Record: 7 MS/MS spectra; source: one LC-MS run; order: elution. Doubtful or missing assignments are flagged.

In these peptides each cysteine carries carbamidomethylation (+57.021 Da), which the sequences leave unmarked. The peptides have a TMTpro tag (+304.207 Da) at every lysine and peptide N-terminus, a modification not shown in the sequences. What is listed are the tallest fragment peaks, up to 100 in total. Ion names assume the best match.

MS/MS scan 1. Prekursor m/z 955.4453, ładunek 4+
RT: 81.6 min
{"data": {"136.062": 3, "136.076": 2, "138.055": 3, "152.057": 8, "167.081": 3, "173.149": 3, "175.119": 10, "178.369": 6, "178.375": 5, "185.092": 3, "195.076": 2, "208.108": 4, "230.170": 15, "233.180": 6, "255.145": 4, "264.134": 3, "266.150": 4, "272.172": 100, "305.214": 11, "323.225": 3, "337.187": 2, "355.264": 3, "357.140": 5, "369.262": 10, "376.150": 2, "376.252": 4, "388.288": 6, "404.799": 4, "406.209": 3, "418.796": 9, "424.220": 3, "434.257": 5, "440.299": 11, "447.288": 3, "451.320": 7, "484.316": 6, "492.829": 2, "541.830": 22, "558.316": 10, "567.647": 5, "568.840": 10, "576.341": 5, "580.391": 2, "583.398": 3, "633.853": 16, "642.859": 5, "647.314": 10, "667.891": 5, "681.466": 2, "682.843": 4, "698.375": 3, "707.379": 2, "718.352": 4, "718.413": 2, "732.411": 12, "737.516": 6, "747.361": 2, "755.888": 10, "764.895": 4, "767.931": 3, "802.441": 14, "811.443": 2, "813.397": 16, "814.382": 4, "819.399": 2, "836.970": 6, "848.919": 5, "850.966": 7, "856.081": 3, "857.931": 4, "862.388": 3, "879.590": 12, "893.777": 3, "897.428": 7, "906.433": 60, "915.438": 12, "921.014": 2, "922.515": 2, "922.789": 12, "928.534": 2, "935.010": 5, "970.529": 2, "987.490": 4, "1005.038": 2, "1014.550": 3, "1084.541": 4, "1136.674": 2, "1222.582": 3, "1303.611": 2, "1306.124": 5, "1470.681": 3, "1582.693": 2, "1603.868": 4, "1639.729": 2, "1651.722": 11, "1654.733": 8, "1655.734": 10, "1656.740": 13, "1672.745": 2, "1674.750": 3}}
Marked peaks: {"imm Y": 136.076, "y1": 175.119, "y2-NH3": 255.145, "int. PPA": 266.150, "y2": 272.172, "tag ion": 305.214, "int. PPAA": 337.187, "int. PSGD": 357.140, "int. PYD": 376.150, "b1": 376.252, "int. PPAAS": 424.220, "b3^2": 440.299, "b2": 447.288, "b5^2": 568.840, "y5": 647.314, "b7^2": 667.891, "y6": 718.352, "b8^2": 732.411, "b9^2": 767.931, "b10-H3PO4^2": 802.441, "y7": 819.399, "b11-H3PO4^2": 850.966, "b3": 879.590, "b13-H3PO4^2": 935.010, "b14-H3PO4^2": 970.529, "y9": 987.490, "y10": 1084.541, "b5": 1136.674, "b10-H3PO4": 1603.868}
First choice: AAKPCPTEAS(ph)PPAASPSGDSS(ph)PPATAPYDPR
Probability correct: 50%
Competing matches: AAKPCPTEAS(ph)PPAAS(ph)PSGDSSPPATAPYDPR 25%; AAKPCPTEAS(ph)PPAASPSGDS(ph)SPPATAPYDPR 10%; AAKPCPTEAS(ph)PPAASPS(ph)GDSSPPATAPYDPR 10%
Neutral mass: 3817.752 Da

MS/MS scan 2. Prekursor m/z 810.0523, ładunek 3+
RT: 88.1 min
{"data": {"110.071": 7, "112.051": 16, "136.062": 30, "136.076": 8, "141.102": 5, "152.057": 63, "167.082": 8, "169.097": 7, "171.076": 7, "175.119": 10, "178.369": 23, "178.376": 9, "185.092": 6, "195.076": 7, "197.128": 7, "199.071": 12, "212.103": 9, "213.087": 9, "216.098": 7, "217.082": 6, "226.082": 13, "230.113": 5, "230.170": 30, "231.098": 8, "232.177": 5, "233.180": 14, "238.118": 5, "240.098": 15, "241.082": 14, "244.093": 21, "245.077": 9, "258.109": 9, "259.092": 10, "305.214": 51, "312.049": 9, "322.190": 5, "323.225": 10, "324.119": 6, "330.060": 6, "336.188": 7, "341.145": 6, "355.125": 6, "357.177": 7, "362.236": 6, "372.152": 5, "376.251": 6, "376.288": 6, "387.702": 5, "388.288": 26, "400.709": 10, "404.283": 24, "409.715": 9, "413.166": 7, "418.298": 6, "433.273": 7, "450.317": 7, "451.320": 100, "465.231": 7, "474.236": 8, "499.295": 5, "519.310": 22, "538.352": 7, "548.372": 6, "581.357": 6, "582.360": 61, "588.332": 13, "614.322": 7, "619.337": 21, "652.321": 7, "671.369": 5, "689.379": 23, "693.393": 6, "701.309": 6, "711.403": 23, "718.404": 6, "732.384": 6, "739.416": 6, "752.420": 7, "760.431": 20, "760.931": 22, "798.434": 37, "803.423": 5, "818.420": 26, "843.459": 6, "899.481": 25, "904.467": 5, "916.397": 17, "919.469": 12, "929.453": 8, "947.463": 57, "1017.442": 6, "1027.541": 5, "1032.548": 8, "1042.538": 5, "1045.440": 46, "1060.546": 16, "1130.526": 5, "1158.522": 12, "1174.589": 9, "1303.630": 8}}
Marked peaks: {"tag ion": 305.214, "int. EIN": 357.177, "int. NEQ": 372.152, "a1": 376.288, "b1": 404.283, "y1": 451.320, "b2": 519.310, "y2": 582.360, "b3-H3PO4": 588.332, "b4-H3PO4": 689.379, "y3-H2O": 693.393, "y3": 711.403, "y4": 798.434, "b5-H3PO4": 818.420, "y5": 899.481, "b5": 916.397, "b6-H3PO4": 947.463, "a6": 1017.442, "y6": 1027.541, "b6": 1045.440, "b7-H3PO4": 1060.546, "a7": 1130.526, "b7": 1158.522, "b8-H3PO4": 1174.589, "b9-H3PO4": 1303.630}
First choice: VDS(ph)TEEINEQTSEMK
Probability correct: 90%
Competing matches: VDST(ph)EEINEQTSEMK 10%
Chemical formula: C85[13C]14H165N20[15N]4O41PS
Theoretical neutral mass: 2427.1373 Da
Error: -0.9 ppm
Share of listed intensity explained: 45%
Cleavages seen: 11 of 14
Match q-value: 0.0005
Neutral mass: 2427.135 Da

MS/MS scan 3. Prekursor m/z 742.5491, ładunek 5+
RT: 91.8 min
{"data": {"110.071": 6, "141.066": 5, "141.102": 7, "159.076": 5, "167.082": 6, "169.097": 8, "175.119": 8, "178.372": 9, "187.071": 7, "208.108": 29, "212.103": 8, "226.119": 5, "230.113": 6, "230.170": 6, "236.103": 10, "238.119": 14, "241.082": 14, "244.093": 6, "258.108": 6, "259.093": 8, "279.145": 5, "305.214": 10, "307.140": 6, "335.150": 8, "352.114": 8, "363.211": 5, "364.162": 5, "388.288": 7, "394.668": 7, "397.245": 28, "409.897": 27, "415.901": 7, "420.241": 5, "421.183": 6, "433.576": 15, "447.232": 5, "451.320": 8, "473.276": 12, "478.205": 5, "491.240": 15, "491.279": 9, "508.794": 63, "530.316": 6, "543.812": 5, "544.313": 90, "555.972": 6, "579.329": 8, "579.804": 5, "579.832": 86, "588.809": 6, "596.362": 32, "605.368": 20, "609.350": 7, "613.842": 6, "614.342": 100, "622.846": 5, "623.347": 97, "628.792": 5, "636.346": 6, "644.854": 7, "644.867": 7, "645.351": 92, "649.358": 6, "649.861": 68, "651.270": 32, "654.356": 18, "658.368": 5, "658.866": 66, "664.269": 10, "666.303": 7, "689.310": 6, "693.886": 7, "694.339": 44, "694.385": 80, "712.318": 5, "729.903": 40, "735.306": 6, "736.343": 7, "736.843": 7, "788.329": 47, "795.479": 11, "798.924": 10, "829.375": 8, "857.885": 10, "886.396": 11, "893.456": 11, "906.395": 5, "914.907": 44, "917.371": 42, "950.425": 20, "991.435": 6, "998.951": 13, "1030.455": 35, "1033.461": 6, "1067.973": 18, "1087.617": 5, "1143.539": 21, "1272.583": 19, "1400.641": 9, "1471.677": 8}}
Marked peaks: {"imm H": 110.071, "int. AS-H2O": 141.066, "int. PA-CO": 141.102, "int. AS": 159.076, "int. PA": 169.097, "y1": 175.119, "int. GE": 187.071, "int. AAS-H2O": 212.103, "int. PAG": 226.119, "int. AAS": 230.113, "int. GGE": 244.093, "int. QE": 258.108, "tag ion": 305.214, "y2": 335.150, "y6^2": 394.668, "b7^2": 473.276, "y4": 491.240, "b8^2": 508.794, "b9^2": 544.313, "b10^2": 579.832, "b11-H2O^2": 614.342, "b11^2": 623.347, "b12-H2O^2": 649.861, "y5": 651.270, "b12^2": 658.866, "y19^3": 666.303, "b13^2": 694.385, "b14^2": 729.903, "y12^2": 736.343, "y12^2 iso1": 736.843, "y6": 788.329, "y14^2": 829.375, "y15^2": 857.885, "y16^2": 886.396, "y17-NH3^2": 906.395, "y17^2": 914.907, "y7": 917.371, "y18^2": 950.425, "y19^2": 998.951, "y8": 1030.455, "y20-H3PO4^2": 1033.461, "b9": 1087.617, "y9": 1143.539, "y10": 1272.583, "y11": 1400.641, "y12": 1471.677}
First choice: RPAASSAAAASAAASS(ph)PAGGGGEAQELLEHCGVCR
Probability correct: 90%
Competing matches: RPAASSAAAASAAAS(ph)SPAGGGGEAQELLEHCGVCR 5%
Chemical formula: C141[13C]7H244N47[15N]2O56PS2
Theoretical neutral mass: 3707.7106 Da
Error: -0.4 ppm
Share of listed intensity explained: 65%
Cleavages seen: 25 of 34
Neutral mass: 3707.709 Da

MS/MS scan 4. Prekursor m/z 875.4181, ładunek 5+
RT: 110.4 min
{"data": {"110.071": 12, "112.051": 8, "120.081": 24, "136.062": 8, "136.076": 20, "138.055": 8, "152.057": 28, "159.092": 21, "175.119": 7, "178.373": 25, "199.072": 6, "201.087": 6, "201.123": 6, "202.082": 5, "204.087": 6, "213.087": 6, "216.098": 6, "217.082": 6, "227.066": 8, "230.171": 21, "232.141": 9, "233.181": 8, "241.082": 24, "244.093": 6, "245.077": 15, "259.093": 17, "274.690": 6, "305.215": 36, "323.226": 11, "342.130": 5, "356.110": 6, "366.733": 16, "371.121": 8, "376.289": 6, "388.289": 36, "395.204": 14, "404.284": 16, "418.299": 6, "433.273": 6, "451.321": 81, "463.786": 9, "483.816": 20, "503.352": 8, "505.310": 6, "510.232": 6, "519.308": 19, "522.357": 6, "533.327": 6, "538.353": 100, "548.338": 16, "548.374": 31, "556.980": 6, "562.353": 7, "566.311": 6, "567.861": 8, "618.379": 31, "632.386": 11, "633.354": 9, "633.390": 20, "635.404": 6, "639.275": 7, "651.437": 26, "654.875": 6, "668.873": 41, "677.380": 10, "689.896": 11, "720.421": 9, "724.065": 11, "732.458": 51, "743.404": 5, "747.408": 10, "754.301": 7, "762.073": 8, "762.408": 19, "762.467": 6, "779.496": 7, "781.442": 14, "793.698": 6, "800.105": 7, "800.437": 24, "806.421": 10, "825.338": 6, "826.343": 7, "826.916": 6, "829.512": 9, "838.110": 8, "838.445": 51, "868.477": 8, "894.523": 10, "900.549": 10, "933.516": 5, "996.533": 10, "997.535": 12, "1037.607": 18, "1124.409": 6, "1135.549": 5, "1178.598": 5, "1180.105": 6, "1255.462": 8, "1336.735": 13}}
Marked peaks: {"imm H": 110.071, "imm W": 159.092, "tag ion": 305.215, "b1": 433.273, "y1": 451.321, "b7^2": 519.308, "y2": 538.353, "b9^2": 633.354, "b3": 633.390, "y3": 651.437, "b10^2": 668.873, "b4": 732.458, "y4-NH3": 762.467, "y4": 779.496, "b13-H3PO4^2": 800.437, "b5": 829.512, "y5": 894.523, "b6": 900.549, "b7": 1037.607, "b10": 1336.735}
First choice: QSLVPAHPMAPPS(ph)PSTTSSNNNSSSSSNSGWDQLSK
Probability correct: 70%
Competing matches: none close
Neutral mass: 4372.054 Da

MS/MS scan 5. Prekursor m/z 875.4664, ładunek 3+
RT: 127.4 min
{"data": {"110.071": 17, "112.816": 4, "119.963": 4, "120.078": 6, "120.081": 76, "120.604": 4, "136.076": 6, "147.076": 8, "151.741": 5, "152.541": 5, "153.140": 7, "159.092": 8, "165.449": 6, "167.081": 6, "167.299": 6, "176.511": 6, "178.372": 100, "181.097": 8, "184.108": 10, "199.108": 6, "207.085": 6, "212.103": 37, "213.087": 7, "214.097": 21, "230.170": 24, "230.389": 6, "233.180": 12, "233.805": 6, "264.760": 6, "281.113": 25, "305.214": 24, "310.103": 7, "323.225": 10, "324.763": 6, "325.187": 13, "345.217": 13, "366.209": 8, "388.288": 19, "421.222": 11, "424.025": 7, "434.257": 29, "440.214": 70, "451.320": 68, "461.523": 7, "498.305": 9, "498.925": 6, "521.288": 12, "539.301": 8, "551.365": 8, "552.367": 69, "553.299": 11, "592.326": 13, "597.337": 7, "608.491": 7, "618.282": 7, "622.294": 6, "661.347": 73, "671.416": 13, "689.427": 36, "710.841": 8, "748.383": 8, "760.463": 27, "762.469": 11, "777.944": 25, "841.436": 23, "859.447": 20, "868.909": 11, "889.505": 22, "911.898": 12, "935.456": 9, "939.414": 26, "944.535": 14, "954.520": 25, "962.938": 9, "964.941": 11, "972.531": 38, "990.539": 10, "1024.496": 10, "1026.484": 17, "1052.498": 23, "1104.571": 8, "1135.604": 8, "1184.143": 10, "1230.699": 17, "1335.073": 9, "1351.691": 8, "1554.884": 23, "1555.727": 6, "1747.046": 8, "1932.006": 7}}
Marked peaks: {"imm H": 110.071, "tag ion": 305.214, "int. IPN": 325.187, "y3^2": 345.217, "b1": 434.257, "int. PNLD": 440.214, "y1": 451.320, "b2": 521.288, "y2": 552.367, "int. PNLDL": 553.299, "b3": 592.326, "b4-H3PO4": 661.347, "y3-H2O": 671.416, "y3": 689.427, "y4": 760.463, "y11^2": 777.944, "b6-H3PO4": 859.447, "y5": 889.505, "b6-H2O": 939.414, "b7-H3PO4": 972.531, "b7-H2O": 1052.498, "y8": 1230.699, "y11": 1554.884}
First choice: ESAS(ph)PTIPNLDLLEAHTK
Probability correct: 99%
Competing matches: none close
Chemical formula: C100[13C]14H189N24[15N]4O39P
Theoretical neutral mass: 2623.3755 Da
Error: +0.7 ppm
Share of listed intensity explained: 46%
Cleavages seen: 10 of 17
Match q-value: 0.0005
Neutral mass: 2623.377 Da

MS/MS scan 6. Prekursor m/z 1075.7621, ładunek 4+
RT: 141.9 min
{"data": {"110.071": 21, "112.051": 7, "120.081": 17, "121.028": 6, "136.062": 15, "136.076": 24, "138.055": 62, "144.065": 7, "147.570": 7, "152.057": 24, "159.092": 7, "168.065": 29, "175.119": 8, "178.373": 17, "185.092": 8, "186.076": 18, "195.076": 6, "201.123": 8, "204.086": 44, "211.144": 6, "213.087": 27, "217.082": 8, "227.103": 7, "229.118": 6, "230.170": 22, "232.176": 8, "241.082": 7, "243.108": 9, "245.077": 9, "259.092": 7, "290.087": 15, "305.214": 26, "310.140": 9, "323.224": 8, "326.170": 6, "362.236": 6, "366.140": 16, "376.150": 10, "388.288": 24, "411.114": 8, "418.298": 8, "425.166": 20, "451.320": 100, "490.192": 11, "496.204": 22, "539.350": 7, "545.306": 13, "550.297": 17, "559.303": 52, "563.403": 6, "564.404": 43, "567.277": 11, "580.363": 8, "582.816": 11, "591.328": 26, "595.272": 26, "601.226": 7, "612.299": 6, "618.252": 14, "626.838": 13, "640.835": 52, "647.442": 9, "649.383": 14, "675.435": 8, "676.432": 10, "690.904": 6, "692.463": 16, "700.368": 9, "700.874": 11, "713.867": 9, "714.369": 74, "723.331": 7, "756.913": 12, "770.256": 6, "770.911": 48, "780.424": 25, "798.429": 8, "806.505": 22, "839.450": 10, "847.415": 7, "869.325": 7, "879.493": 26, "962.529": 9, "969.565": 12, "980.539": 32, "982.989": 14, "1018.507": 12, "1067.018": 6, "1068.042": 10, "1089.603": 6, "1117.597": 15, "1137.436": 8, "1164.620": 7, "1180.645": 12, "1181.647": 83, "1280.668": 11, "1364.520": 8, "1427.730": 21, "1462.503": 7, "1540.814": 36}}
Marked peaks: {"imm H": 110.071, "imm F": 120.081, "imm Y": 136.076, "int. PD-CO": 185.092, "int. VT": 201.123, "int. LP": 211.144, "int. PD": 213.087, "int. NQ": 243.108, "tag ion": 305.214, "int. PPD": 310.140, "b1": 362.236, "int. PDY": 376.150, "int. PPDD": 425.166, "y1": 451.320, "int. PDYN": 490.192, "int. PPDDA": 496.204, "b8-H2O^2": 550.297, "b8^2": 559.303, "y2": 564.404, "y7-NH3^2": 582.816, "y7^2": 591.328, "int. PPDDAV": 595.272, "int. PDYNQ": 618.252, "b9^2": 640.835, "b4": 649.383, "y3-NH3": 675.435, "y3": 692.463, "b10^2": 714.369, "b11^2": 770.911, "b5": 780.424, "y4": 806.505, "b6": 879.493, "b7-H2O": 962.529, "y5": 969.565, "b7": 980.539, "b15^2": 982.989, "b16^2": 1018.507, "b17^2": 1068.042, "a8": 1089.603, "b8": 1117.597, "y7-NH3": 1164.620, "y7": 1181.647, "b9": 1280.668, "b10": 1427.730, "b11": 1540.814}
First choice: GTSVMVTHYFLPPDDAVQS(ph)DDDSGTVPDYNQLK
Probability correct: 40%
Competing matches: GTSVMVTHYFLPPDDAVQSDDDS(ph)GTVPDYNQLK 40%; GTSVMVTHYFLPPDDAVQSDDDSGT(ph)VPDYNQLK 15%
Neutral mass: 4299.019 Da

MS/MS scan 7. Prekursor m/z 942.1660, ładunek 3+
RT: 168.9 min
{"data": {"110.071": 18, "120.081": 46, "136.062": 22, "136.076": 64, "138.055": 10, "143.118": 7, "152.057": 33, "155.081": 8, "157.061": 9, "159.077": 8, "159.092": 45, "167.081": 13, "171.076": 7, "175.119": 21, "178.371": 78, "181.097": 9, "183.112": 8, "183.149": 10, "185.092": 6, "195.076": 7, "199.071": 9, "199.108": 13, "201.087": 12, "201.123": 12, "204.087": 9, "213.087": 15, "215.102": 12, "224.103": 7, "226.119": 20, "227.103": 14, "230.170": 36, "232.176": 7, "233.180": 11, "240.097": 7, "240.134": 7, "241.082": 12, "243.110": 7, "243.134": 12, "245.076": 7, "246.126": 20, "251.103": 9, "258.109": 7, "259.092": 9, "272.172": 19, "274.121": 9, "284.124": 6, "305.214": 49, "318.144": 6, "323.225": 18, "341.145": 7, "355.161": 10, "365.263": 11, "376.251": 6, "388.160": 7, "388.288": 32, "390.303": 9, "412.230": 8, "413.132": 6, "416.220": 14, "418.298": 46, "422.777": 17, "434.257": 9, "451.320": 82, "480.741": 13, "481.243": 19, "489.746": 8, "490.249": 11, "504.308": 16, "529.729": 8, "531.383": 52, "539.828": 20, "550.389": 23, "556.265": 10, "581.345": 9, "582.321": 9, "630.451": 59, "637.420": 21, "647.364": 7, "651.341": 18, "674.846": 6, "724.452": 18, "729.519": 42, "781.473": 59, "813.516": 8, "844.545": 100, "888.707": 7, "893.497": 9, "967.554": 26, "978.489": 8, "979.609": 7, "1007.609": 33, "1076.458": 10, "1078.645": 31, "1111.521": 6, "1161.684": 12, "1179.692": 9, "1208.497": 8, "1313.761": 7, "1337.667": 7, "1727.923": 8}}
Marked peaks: {"imm Y": 136.076, "int. SA": 159.077, "imm W": 159.092, "int. VD": 215.102, "int. SW": 274.121, "tag ion": 305.214, "a1": 390.303, "b1": 418.298, "y1": 451.320, "b2": 531.383, "y2": 550.389, "b3": 630.451, "y3": 637.420, "y4": 724.452, "b4": 729.519, "y5": 781.473, "b5": 844.545, "y6": 967.554, "a6": 979.609, "b6": 1007.609, "b7": 1078.645, "b8-H2O": 1161.684, "b8": 1179.692}
First choice: LLVVDYATCSSASWWGSSVK
Probability correct: 99%
Competing matches: none close
Chemical formula: C116[13C]14H200N26[15N]4O37S
Theoretical neutral mass: 2823.4762 Da
Error: -0.0 ppm
Share of listed intensity explained: 45%
Cleavages seen: 14 of 19
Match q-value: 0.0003
Neutral mass: 2823.476 Da

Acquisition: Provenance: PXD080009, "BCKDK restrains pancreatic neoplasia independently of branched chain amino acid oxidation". In terms of species, the sample is from Mus musculus. The sample: material: pancreas tissue; extract: phosphopeptide enrichment (Fe-NTA). Enzyme: trypsin. Which instrument and fragmentation? Orbitrap Fusion Lumos and HCD.